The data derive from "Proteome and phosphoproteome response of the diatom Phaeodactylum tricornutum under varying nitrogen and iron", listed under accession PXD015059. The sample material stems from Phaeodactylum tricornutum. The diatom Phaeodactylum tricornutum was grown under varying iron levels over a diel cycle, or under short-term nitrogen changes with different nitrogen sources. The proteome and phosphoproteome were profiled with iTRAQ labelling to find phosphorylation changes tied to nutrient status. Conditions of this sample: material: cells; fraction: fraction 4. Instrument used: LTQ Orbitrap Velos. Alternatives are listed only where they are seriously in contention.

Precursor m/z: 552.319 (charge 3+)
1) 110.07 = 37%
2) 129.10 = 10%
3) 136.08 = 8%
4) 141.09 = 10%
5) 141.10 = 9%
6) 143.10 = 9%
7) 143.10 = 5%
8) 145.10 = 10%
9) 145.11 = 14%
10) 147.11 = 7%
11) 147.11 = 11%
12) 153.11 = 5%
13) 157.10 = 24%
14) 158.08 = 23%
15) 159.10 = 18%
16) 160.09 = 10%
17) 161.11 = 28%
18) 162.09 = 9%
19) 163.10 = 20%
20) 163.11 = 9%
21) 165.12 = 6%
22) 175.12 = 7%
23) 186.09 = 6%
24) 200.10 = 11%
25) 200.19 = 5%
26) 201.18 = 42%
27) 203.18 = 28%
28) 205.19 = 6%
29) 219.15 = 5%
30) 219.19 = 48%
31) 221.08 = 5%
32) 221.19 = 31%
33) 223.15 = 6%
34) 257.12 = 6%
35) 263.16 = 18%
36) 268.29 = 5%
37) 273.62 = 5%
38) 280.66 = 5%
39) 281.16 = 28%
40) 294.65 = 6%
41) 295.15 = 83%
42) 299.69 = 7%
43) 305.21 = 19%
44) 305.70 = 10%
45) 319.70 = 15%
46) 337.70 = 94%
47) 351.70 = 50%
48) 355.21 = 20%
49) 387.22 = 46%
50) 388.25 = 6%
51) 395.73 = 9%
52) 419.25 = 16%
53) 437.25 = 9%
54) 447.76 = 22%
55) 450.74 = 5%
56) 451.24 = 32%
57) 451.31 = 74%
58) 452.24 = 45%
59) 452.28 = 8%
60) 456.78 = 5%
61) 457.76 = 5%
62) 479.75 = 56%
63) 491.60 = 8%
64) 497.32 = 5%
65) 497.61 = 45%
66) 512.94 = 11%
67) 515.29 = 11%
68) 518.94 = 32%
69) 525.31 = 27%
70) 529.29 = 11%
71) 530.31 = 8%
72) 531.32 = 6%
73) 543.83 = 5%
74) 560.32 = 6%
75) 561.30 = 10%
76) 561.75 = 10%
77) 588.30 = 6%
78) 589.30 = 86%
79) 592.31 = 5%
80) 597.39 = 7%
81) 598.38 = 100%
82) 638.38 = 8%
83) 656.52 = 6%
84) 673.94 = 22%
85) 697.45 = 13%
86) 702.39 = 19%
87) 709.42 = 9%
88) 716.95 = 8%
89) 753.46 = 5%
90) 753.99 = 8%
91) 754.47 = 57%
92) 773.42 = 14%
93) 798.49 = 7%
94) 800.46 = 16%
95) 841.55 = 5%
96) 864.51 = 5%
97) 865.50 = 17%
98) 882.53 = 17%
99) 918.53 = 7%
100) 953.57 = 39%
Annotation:
* 451.31 = y1+ +K[iTRAQ8plex]
* 598.38 = y2+ +F
* 299.69 = y2++
* 697.45 = y3+ +V
* 754.47 = y4+ +G
* 882.53 = y5+ +Q
* 953.57 = y6+ +A
* 452.24 = b1+ +[iTRAQ8plex]-M[Oxidation]
* 589.30 = b2+ +H
* 295.15 = b2++
* 702.39 = b3+ +I
* 351.70 = b3++
* 773.42 = b4+ +A
* 387.22 = b4++
* 451.24 = b5++ +Q
* 479.75 = b6++ +G
* 529.29 = b7++ +V
* 865.50 = y5-NH3+
* 525.31 = b2-CH4SO+
* 638.38 = b3-CH4SO+
* 709.42 = b4-CH4SO+
* 561.30 = a2+
* 129.10 = int. GV-CO
* 157.10 = int. GV
* 186.09 = int. QG
* 200.10 = int. AQ
* 257.12 = int. AQG
* 110.07 = imm(H)
* 305.21 = tag ion
Match: [iTRAQ8plex]-M[Oxidation]HIAQGVFK[iTRAQ8plex] 99%
Mods: an iTRAQ 8-plex tag on the N-terminus, oxidation on M1 and an iTRAQ 8-plex tag on K9; Chemical formula: C61[13C]14H123N19[15N]2O18S